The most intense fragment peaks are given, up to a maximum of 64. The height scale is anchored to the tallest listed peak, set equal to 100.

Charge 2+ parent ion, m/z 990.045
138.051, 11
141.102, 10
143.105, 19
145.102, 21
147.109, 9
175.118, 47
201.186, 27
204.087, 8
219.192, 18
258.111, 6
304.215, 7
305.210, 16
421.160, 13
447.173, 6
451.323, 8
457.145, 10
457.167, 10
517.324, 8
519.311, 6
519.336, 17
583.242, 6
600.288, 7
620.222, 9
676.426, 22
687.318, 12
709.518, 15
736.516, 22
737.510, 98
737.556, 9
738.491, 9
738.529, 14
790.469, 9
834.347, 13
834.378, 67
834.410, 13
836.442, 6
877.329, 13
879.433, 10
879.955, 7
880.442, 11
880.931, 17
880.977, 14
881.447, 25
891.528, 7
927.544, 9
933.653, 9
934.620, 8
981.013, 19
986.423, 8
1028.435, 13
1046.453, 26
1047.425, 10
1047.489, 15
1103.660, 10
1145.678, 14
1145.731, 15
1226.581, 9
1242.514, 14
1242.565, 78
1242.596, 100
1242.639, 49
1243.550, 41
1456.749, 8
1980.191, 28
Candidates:
* [iTRAQ8plex]-K[iTRAQ8plex]PVPDFSFYDR (confidence 99%)
Modifications: an iTRAQ 8-plex tag on the N-terminus and an iTRAQ 8-plex tag on K1
Elemental formula: C79[13C]14H139N21[15N]2O24
Monoisotopic mass: 1978.0774 Da
Share of listed intensity explained: 33%
Backbone bonds with an ion: 6 of 10
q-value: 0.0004
Observed mass: 1978.075 Da
Labelled peaks:
175.118 y(1)
305.210 intact tag
583.242 y(4)-NH3
600.288 y(4)
687.318 y(5)
709.518 a(1)
737.510 b(1)
834.378 y(6)
1028.435 y(8)-H2O
1046.453 y(8)
1145.731 b(5)
1242.565 y(10)

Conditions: In terms of species, the sample is from Arachis hypogaea. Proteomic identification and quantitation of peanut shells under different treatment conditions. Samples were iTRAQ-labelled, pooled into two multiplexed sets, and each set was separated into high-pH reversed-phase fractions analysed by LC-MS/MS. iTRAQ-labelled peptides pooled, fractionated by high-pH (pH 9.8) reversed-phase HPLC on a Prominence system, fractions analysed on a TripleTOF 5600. Recorded for this sample: run type: fraction series; material: shell; extract: high-pH reversed-phase peptide fraction; itraq channels: mixed treatment conditions. enzyme=trypsin. The experiment used TripleTOF 5600 as its mass spectrometer.